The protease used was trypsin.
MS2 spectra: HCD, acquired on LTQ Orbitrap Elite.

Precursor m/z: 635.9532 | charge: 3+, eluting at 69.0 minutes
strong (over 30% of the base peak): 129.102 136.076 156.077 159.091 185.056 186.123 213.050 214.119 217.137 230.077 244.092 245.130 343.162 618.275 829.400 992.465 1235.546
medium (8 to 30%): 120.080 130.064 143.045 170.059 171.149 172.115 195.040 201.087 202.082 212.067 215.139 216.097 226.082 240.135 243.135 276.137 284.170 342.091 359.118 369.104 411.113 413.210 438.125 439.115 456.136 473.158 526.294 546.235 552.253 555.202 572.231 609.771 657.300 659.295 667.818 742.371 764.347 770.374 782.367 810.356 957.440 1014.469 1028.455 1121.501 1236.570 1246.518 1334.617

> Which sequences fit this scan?
DNENVVNEYSSELEKH
Posterior probability: 99%

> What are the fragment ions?
136.076: imm(Y)
156.077: y1
186.123: NV-CO internal
202.082: a2
212.067: b2-H2O
213.050: b2-NH3
214.119: NV internal
216.097: NE-CO internal
226.082: NE-H2O internal
230.077: b2
244.092: NE internal
284.170: y2
342.091: b3-NH3
343.162: ENV internal
359.118: b3
413.210: y3
456.136: b4-NH3
473.158: b4
526.294: y4
552.253: y9-H2O(2+)
555.202: b5-NH3
572.231: b5
609.771: y10-NH3(2+)
618.275: y10(2+)
659.295: y11-NH3(2+)
667.818: y11(2+)
742.371: y6
829.400: y7
992.465: y8
1121.501: y9
1235.546: y10
1334.617: y11

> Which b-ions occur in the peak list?
b2, b3, b4 and b5.

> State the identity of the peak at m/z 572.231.
The m/z 572.231 peak is b5, meaning the first 5 residues (DNENV), charge 1+.

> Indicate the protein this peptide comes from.
Fibrinogen beta chain (FGB, P02675), residues 164 to 179.